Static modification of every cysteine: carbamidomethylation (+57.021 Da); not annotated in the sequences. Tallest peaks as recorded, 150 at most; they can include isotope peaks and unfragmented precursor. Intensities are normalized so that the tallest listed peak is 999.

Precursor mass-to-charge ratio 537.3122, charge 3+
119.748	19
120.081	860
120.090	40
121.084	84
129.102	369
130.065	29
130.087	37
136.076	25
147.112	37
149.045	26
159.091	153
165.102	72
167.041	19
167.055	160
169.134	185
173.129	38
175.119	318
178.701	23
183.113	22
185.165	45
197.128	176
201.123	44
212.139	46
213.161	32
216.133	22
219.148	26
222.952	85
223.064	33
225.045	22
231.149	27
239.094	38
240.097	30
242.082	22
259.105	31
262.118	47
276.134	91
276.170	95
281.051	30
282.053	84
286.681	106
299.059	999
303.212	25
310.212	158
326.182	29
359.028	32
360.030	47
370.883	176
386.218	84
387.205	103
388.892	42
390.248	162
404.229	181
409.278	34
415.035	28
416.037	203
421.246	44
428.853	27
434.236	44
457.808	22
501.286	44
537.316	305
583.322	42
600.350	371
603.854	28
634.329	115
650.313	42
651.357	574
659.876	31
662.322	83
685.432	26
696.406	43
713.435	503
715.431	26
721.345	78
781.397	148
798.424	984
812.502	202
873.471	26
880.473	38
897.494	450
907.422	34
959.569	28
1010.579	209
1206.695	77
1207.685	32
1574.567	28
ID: KFQPVIVFNFSKR
ID confidence: very high
Alternative assignments: none found
PTMs: none | Calculated monoisotopic mass: 1608.9140 Da | Mass error: +0.5 ppm | Bonds covered: 10 of 12 | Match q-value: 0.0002 | Residues whose order the peaks leave open: K1-F2, N9-F10
Peaks accounted for:
- 175.119: y1
- 303.212: y2
- 390.248: y3
- 651.357: y5
- 326.182: y5²⁺
- 798.424: y6
- 897.494: y7
- 1010.579: y8
- 1206.695: y10
- 603.854: y10²⁺
- 276.170: b2
- 404.229: b3
- 501.286: b4
- 600.350: b5
- 713.435: b6
- 812.502: b7
- 959.569: b8
- 634.329: y5-NH3
- 781.397: y6-NH3
- 880.473: y7-NH3
- 386.218: b3-H2O
- 387.205: b3-NH3
- 583.322: b5-NH3
- 696.406: b6-NH3
- 169.134: int. PV-CO
- 185.165: int. VI-CO
- 197.128: int. PV
- 213.161: int. VI
- 216.133: int. SK
- 262.118: int. FN
- 276.134: int. FQ
- 310.212: int. PVI
- 409.278: int. PVIV
- 120.081: F immonium
- 121.084: F immonium iso1

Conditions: The sample analysed here came from Verticillium dahliae JR2. Sample details: strain: JR2; material: mycelium; medium: simulated xylem medium; time: 2 days; extract: GFP pull-down eluate. Cleaved with trypsin. Mass spectrometer used: Q Exactive HF. Where isotope peaks gave a fragment's charge, it was converted to its singly charged m/z.